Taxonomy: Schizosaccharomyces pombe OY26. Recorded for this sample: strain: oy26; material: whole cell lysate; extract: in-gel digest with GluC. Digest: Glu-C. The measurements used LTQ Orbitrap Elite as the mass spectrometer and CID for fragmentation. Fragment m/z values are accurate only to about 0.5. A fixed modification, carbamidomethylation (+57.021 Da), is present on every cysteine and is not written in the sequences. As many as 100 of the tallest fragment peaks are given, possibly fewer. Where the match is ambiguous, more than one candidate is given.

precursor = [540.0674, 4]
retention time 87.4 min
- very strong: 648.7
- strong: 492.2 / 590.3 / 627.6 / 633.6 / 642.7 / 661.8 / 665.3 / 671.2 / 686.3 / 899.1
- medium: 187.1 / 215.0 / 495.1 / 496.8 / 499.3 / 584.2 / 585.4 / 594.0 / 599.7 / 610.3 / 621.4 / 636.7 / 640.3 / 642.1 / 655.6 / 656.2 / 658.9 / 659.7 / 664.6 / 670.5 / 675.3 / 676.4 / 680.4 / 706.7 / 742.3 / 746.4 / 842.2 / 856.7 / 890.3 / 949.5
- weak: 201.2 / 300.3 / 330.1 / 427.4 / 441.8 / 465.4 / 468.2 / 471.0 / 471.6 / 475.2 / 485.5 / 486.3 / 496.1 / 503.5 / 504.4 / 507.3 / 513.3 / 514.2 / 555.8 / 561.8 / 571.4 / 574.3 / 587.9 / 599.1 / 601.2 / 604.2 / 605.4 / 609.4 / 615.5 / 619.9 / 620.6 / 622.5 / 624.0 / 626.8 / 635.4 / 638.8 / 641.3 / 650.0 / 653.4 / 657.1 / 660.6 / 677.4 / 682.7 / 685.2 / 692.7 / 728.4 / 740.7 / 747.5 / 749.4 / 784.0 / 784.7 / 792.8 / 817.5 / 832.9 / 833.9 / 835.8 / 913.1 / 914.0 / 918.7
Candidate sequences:
#1 TLDLAIKGSKIVTAATKNALE [confident, 99%]
Modified residues: none | Protein's organism: Schizosaccharomyces pombe | Neutral mass: 2156.240 Da | Stretches of unproven order: L4-T13, K17-E21
Fragment assignments:
  187.1 a2
  215.0 b2
  330.1 b3
  574.3 y5
  642.7 y19-H2O+++ or y19-NH3+++
  648.7 y19+++
  661.8 b13-H2O++
  671.2 b13++
  675.3 y6
  676.4 y6 13C
  686.3 y20+++
  746.4 y7
  747.5 y7 13C
  817.5 y8